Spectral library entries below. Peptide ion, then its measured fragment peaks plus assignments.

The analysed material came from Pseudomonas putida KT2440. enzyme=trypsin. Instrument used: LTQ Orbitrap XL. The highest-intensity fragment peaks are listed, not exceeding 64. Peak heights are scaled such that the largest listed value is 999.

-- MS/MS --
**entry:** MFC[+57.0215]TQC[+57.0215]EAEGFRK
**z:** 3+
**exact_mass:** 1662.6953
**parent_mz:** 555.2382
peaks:
m/z: 120.081 Int.: 473 <imm. F>
m/z: 129.102 Int.: 961 <y1-H2O>
m/z: 131.118 Int.: 100
m/z: 133.043 Int.: 107 <imm. C(cam)>
m/z: 175.119 Int.: 228
m/z: 206.099 Int.: 253
m/z: 210.025 Int.: 494
m/z: 242.149 Int.: 201
m/z: 251.121 Int.: 999 <a2>
m/z: 279.117 Int.: 49 <b2>
m/z: 433.727 Int.: 291
m/z: 490.242 Int.: 57 <int EGFR>
m/z: 507.301 Int.: 451 <y4>
m/z: 553.320 Int.: 55
m/z: 613.285 Int.: 112 <y10 2+>
m/z: 636.347 Int.: 115 <y5>
m/z: 693.297 Int.: 443 <y11 2+>
m/z: 707.384 Int.: 237 <y6>
m/z: 766.834 Int.: 163 <y12 2+>
m/z: 836.418 Int.: 49 <y7>
m/z: 866.442 Int.: 426
m/z: 868.440 Int.: 580
m/z: 996.463 Int.: 311 <y8>
Conf.: firm, 99%

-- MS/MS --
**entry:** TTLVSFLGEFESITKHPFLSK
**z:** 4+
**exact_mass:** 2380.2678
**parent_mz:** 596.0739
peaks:
m/z: 175.107 Int.: 351 <a2>
m/z: 185.091 Int.: 261 <b2-H2O>
m/z: 185.164 Int.: 478 <int LV-CO>
m/z: 203.102 Int.: 322 <b2>
m/z: 207.112 Int.: 460 <int SF-CO>
m/z: 213.159 Int.: 99 <int LV>
m/z: 234.145 Int.: 103 <y2>
m/z: 235.107 Int.: 181 <int SF>
m/z: 298.175 Int.: 365 <b3-H2O>
m/z: 347.227 Int.: 44 <y3>
m/z: 579.335 Int.: 123 <y10 2+>
m/z: 591.349 Int.: 505 <y5>
m/z: 717.392 Int.: 217 <y12 2+>
m/z: 717.892 Int.: 244 <y12 2+ isotope>
m/z: 728.401 Int.: 167 <y6>
m/z: 810.421 Int.: 999 <y14 2+>
m/z: 866.965 Int.: 404 <y15 2+>
m/z: 957.548 Int.: 232 <y8>
m/z: 984.014 Int.: 395 <y17 2+>
m/z: 1157.660 Int.: 91 <y10>
Conf.: firm, 99%

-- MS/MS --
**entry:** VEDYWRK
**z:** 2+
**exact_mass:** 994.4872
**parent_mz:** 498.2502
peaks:
m/z: 72.081 Int.: 999 <imm. V>
m/z: 84.081 Int.: 132 <imm. K-NH3>
m/z: 86.097 Int.: 61
m/z: 102.055 Int.: 113 <imm. E>
m/z: 104.053 Int.: 80
m/z: 129.102 Int.: 313 <y1-H2O>
m/z: 175.119 Int.: 18
m/z: 201.123 Int.: 646 <a2>
m/z: 229.117 Int.: 256 <b2>
m/z: 344.145 Int.: 35 <b3>
m/z: 384.193 Int.: 64 <y5 2+>
m/z: 439.712 Int.: 98 <y6-H2O 2+>
m/z: 448.717 Int.: 108 <y6 2+>
m/z: 489.292 Int.: 94 <y3>
m/z: 639.281 Int.: 66
m/z: 642.392 Int.: 103
m/z: 652.352 Int.: 161 <y4>
m/z: 767.381 Int.: 494 <y5>
m/z: 896.426 Int.: 211 <y6>
Conf.: firm, 98%